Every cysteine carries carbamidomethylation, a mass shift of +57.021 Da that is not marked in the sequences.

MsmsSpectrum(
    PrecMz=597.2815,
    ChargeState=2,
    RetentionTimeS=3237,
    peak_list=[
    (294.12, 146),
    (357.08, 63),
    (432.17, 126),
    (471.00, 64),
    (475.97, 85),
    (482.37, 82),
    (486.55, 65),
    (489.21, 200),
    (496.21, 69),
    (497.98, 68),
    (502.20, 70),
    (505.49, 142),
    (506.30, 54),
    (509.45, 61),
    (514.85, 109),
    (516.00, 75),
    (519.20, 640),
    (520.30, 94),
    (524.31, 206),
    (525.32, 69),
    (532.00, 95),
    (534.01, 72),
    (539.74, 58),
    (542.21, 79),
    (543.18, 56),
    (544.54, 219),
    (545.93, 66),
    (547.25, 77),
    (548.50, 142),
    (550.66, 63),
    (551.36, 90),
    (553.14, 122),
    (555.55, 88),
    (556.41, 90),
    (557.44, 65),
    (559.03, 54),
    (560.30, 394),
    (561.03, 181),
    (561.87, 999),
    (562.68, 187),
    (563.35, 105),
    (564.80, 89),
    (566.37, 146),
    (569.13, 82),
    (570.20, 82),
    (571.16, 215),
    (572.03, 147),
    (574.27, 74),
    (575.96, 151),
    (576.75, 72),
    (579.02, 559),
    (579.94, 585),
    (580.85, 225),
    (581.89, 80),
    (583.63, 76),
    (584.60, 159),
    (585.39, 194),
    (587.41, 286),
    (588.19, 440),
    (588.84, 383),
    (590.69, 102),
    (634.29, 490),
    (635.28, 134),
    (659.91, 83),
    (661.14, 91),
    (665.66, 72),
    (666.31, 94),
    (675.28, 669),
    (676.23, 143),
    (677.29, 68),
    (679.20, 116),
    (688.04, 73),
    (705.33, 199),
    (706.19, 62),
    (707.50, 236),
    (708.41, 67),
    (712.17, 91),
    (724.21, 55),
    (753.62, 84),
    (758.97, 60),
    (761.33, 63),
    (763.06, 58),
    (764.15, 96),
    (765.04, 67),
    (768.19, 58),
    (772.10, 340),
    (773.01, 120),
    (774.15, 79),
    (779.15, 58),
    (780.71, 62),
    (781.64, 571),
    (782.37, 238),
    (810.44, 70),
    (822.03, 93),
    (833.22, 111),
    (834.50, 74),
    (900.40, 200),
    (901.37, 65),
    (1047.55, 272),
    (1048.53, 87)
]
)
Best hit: FGGVGAADPQFQ
Posterior probability: 0.99
Elemental formula: C54H76N14O17
Calculated monoisotopic mass: 1192.5513 Da
Intensity explained: 29%
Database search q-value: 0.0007
Precursor neutral mass: 1192.548 Da
Stretches of unproven order: F1-V4, G5-A6, P9-Q10
Peaks accounted for: b8 at 675.28, y4 at 519.20, y5 at 634.29, prec-18^2 at 588.19, b7 at 560.30, b11 at 1047.55, b6 at 489.21, b10 at 900.40, y6 at 705.33, y2 at 294.12, b8 13C at 676.23, y5 13C at 635.28, y8 at 833.22, y4 13C at 520.30, b11 13C at 1048.53, b7-18 at 542.21, y4-17 at 502.20, b10 13C at 901.37, y6 13C at 706.19

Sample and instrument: Protease used: trypsin. The method of fragmentation was CID. Fragments were measured at unit resolution, so match them within 0.5 m/z.